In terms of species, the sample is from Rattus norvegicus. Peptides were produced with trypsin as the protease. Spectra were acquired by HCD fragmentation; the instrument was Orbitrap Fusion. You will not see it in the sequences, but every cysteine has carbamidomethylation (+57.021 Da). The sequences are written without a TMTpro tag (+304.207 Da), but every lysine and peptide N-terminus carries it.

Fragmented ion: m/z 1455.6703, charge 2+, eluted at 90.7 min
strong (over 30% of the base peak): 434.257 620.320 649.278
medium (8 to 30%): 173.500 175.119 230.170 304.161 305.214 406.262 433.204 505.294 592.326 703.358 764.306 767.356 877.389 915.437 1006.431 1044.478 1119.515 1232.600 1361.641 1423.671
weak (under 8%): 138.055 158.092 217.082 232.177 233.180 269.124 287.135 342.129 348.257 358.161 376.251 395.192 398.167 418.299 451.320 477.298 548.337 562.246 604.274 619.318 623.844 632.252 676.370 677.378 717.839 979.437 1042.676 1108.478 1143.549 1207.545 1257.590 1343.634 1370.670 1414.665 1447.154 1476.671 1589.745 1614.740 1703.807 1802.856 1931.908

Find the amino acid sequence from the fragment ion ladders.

Precursor (2+) at m/z 1455.6703: neutral mass 2909.326 Da.

y ladder as read from the C-terminus, with water plus a proton (19.018) as the base:
y1 175.119: +156.101 = R
y2 304.161: +129.042 = E
y3 433.204: +129.043 = E
y4 562.246: +129.042 = E
y5 649.278: +87.032 = S
y6 764.306: +115.028 = D
y7 877.389: +113.083 = L/I
y8 1006.431: +129.042 = E
y9 1119.515: +113.084 = L/I
y10 1232.600: +113.085 = L/I
y11 1361.641: +129.041 = E
y12 1476.671: +115.030 = D
y13 1589.745: +113.074 = L/I
y14 1703.807: +114.062 = N
y15 1802.856: +99.049 = V
y16 1931.908: +129.052 = E
How far from the last y ion to MH+? 978.43 = a gap that this step does not resolve

The b-ion series, read from the N-terminus, with a start of 1.007 (one proton):
b1 434.257: +433.250 = E with the terminal +304.21
b2 505.294: +71.037 = A
b3 620.320: +115.026 = D
b4 767.356: +147.036 = M(+15.99)
b6 979.437: +212.081 = a gap that may be D + P (this step gives no order)
b7 1108.478: +129.041 = E
b8 1207.545: +99.067 = V

Sequence with mass gaps: EADM[+15.9949](212.081 Da)EVNLDELLELDSEEER. Read L as L or I.

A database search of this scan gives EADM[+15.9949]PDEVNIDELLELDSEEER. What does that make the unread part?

PD weighs 212.080, for the gap of 212.081.
Peptide mass: 2909.330 Da (calculated).

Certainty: 0.99
Peaks accounted for: 158.092 [y1-NH3] | 175.119 [y1] | 217.082 [int(SE)] | 287.135 [y2-NH3] | 304.161 [y2] | 305.214 [cleaved tag] | 342.129 [int(PDE)] | 358.161 [int(IDE)] | 406.262 [a1] | 433.204 [y3] | 434.257 [b1] | 477.298 [a2] | 505.294 [b2] | 562.246 [y4] | 592.326 [a3] | 620.320 [b3] | 632.252 [y5-NH3] | 649.278 [y5] | 703.358 [b4-CH4SO] | 764.306 [y6] | 767.356 [b4] | 877.389 [y7] | 915.437 [b6-CH4SO] | 979.437 [b6] | 1006.431 [y8] | 1044.478 [b7-CH4SO] | 1108.478 [b7] | 1119.515 [y9] | 1143.549 [b8-CH4SO] | 1207.545 [b8] | 1232.600 [y10] | 1257.590 [b9-CH4SO] | 1343.634 [y11-H2O] | 1361.641 [y11] | 1370.670 [b10-CH4SO] | 1423.671 [precursor-CH4SO(2+)] | 1447.154 [precursor-NH3(2+)] | 1476.671 [y12] | 1589.745 [y13] | 1614.740 [b12-CH4SO] | 1703.807 [y14] | 1802.856 [y15] | 1931.908 [y16]